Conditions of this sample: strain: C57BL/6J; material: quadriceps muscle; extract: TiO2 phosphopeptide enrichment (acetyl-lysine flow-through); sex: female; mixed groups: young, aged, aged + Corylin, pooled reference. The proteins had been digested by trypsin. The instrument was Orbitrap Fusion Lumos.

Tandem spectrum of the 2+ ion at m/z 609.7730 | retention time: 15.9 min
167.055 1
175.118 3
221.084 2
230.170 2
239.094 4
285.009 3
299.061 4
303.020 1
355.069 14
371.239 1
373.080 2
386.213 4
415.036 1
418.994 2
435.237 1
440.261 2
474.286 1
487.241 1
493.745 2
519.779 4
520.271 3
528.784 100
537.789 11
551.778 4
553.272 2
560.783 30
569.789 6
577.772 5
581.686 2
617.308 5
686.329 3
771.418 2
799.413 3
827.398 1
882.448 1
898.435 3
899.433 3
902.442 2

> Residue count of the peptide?
It has 8 residues.

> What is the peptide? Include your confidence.
[+229.1629]-GTNDS[+79.9663]LM[+15.9949]R
Reliability: 99%
Alternative assignments: none

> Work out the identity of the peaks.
{"y1": 175.12, "intact tag": 230.17, "y3-CH4SO": 371.24, "y3": 435.24, "a3": 474.29, "prec-H3PO4++": 560.78, "prec-CH4SO++": 577.77, "b4": 617.31, "b5-H3PO4": 686.33, "b6-H3PO4": 799.41}

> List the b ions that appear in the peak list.
b4.

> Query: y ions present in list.
y1 and y3.